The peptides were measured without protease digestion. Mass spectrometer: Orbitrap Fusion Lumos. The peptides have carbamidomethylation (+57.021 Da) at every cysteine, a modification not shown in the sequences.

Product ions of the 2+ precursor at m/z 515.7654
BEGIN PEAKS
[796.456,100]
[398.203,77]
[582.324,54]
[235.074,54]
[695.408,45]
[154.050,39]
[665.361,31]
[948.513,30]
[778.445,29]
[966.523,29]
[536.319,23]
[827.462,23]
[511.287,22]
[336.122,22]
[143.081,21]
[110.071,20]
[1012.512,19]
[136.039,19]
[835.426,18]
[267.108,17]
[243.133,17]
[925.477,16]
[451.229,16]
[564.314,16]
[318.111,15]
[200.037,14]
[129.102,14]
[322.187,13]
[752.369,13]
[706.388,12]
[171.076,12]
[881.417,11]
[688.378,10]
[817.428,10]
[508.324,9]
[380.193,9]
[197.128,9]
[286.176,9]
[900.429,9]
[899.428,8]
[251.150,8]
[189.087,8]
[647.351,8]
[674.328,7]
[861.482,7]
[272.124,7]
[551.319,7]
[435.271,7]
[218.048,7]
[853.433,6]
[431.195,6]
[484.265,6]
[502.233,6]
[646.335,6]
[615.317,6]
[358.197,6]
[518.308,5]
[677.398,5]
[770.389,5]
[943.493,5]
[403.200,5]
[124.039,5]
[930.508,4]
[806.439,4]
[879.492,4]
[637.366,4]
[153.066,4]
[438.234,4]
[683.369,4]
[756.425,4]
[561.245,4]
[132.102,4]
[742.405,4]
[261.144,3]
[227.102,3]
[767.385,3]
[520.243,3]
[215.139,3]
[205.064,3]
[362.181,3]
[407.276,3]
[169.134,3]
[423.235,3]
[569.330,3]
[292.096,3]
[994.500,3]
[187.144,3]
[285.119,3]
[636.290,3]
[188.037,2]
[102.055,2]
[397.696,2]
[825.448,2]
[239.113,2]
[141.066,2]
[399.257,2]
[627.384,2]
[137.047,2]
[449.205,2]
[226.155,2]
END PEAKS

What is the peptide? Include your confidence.
  SM(+15.99)TLAIHEI (0.99)

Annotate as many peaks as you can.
{"y1": 132.10, "y2": 261.14, "y3": 398.20, "y4": 511.29, "y5": 582.32, "y6": 695.41, "y7": 796.46, "y8": 943.49, "b2": 235.07, "b3": 336.12, "b4": 449.21, "b5": 520.24, "b7": 770.39, "b8": 899.43, "y2-H2O": 243.13, "y3-H2O": 380.19, "y5-H2O": 564.31, "y6-H2O": 677.40, "y7-H2O": 778.45, "y8-CH4SO": 879.49, "y8-H2O": 925.48, "b2-CH4SO": 171.08, "b3-CH4SO": 272.12, "b3-H2O": 318.11, "b4-H2O": 431.20, "b5-H2O": 502.23, "b6-CH4SO": 569.33, "b6-H2O": 615.32, "b7-CH4SO": 706.39, "b7-H2O": 752.37, "b8-CH4SO": 835.43, "b8-H2O": 881.42, "internal TL-CO": 187.14, "internal TL-H2O": 197.13, "internal TL": 215.14, "internal HE-CO": 239.11, "internal IH": 251.15, "internal HE": 267.11, "internal TLA": 286.18, "internal AIH": 322.19, "internal TLAI": 399.26, "internal LAIH": 435.27, "internal AIHE": 451.23, "imm E": 102.06, "imm H": 110.07, "b8 13C": 900.43}

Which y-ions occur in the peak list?
y1, y2, y3, y4, y5, y6, y7 and y8.

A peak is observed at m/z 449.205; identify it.
The peak at m/z 449.205 comes from b4, that is, the first 4 residues (SMTL), charge 1+.